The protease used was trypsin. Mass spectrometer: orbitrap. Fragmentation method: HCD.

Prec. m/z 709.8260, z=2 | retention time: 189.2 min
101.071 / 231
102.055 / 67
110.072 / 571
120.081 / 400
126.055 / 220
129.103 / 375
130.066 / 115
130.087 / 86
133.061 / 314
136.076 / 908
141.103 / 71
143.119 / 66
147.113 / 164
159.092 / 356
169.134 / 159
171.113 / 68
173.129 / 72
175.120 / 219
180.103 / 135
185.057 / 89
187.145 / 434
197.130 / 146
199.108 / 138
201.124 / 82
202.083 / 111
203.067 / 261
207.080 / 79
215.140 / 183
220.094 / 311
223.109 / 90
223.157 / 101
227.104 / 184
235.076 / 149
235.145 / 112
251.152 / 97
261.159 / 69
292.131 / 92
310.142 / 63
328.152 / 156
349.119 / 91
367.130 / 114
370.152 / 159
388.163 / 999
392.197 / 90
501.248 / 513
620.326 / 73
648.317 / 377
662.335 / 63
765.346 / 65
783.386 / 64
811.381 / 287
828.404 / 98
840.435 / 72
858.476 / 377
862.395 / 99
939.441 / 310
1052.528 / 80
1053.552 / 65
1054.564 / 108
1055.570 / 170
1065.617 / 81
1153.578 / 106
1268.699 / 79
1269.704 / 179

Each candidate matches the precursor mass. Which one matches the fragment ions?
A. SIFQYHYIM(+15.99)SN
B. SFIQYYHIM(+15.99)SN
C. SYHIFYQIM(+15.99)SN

C, namely SYHIFYQIM(+15.99)SN. Number of matched b and y ions: 6 for A, 5 for B and 9 for C.

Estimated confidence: 99%
Ions assigned:
ion	m/z
imm(Q)	101.071
imm(H)	110.072
imm(F)	120.081
y1	133.061
imm(Y)	136.076
y2-H2O	202.083
y2-NH3	203.067
M(+15.99)S-CO internal	207.080
y2	220.094
a2	223.109
HI-CO internal	223.157
M(+15.99)S internal	235.076
HI internal	251.152
IF internal	261.159
YQ internal	292.131
y3-H2O	349.119
y3	367.130
b3-H2O	370.152
b3	388.163
b4	501.248
a5	620.326
b5	648.317
a6	783.386
b6	811.381
b7	939.441
b8	1052.528